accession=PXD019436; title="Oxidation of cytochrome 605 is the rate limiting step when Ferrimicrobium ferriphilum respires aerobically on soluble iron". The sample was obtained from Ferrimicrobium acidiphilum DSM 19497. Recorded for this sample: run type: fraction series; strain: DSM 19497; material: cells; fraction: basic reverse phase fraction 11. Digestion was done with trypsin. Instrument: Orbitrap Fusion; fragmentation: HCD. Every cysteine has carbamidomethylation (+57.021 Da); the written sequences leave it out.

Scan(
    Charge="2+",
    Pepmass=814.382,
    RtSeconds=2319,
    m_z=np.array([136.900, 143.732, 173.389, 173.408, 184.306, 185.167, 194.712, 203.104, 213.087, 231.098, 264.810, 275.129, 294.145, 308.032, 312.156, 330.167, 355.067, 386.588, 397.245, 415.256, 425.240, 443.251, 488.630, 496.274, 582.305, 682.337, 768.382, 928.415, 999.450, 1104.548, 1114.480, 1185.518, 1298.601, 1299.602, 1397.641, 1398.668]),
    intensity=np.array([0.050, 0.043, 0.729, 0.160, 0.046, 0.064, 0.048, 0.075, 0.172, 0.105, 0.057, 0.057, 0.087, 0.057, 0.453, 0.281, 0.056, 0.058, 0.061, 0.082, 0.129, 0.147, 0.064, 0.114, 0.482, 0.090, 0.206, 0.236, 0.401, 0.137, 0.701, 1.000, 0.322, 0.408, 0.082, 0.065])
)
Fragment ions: {"y9": 1185.518, "y8": 1114.480, "y4": 582.305, "b3-H2O": 312.156, "y10 iso1": 1299.602, "y7": 999.450, "y10": 1298.601, "b3": 330.167, "y6": 928.415, "y5": 768.382, "b2-H2O": 213.087, "b4": 443.251, "b4-H2O": 425.240, "b5-H2O": 496.274, "b2": 231.098, "b7-H2O": 682.337, "a4": 415.256, "a2": 203.104}
Ranking:
1. ETVIADACWPYFR 99%
Modified residues: only the fixed ones
Chemical formula: C75H106N18O21S
Explained intensity: 74%
Cleavages seen: 8 of 12
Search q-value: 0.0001
Species: Ferrimicrobium acidiphilum
Order taken from the database: E1-T2, P10-R13